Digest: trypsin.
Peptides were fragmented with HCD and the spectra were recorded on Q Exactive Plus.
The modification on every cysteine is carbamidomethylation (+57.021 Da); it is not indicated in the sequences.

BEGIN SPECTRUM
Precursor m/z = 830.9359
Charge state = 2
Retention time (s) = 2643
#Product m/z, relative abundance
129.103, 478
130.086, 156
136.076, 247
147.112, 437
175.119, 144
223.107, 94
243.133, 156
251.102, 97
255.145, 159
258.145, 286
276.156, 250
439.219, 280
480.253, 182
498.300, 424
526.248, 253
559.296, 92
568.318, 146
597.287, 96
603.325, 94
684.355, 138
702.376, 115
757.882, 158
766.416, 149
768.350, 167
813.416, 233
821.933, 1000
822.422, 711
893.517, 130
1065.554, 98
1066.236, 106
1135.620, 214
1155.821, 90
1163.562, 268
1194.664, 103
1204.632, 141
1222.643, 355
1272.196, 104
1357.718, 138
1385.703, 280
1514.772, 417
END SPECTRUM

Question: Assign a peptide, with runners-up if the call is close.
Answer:
  EIVRPGLQGNASYEK (confidence 0.99)

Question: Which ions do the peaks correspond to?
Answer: 129.103 is y1-18, 130.086 is y1-17, 136.076 is Imm-Y, 147.112 is y1, 223.107 is internal SY-28, 243.133 is b2, 251.102 is internal SY, 258.145 is y2-18, 276.156 is y2, 439.219 is y3, 498.300 is b4, 526.248 is y4, 568.318 is b11^2, 597.287 is y5, 603.325 is b12-17^2, 684.355 is b13-18^2, 757.882 is b14^2, 766.416 is y14^2, 768.350 is y7, 821.933 is precursor-18^2, 822.422 is precursor-17^2, 893.517 is b8, 1135.620 is b11, 1163.562 is y11, 1204.632 is b12-18, 1222.643 is b12, 1357.718 is a13, 1385.703 is b13, 1514.772 is b14

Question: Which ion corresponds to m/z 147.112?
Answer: Peak m/z 147.112 -> y1: the last residue (K), charge 1+.

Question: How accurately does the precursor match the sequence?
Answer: The error is -0.5 ppm relative to the theoretical m/z of 830.9363.